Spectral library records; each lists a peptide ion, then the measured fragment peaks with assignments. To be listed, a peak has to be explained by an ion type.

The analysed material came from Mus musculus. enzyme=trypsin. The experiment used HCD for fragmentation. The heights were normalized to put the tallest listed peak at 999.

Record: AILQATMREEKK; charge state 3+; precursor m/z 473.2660
101.071 47 Imm-Q
101.108 26 Imm-K
102.055 65 Imm-E
112.087 26 Imm-R-17
129.102 636 y1-18
130.086 308 y1-17
147.113 345 y1
157.134 999 a2
185.129 221 b2
257.197 31 y2-18
258.145 107 y4-18^2
275.208 107 y2
313.187 45 internal-LQA
461.244 23 y7^2
496.764 85 y8^2
551.787 77 y9-18^2
552.281 150 y9-17^2
560.793 89 y9^2
617.336 134 y10^2
689.394 21 y5
820.437 48 y6
921.482 112 y7
992.520 279 y8
1103.552 31 y9-17
1120.578 30 y9
ID confidence: near certain, 99%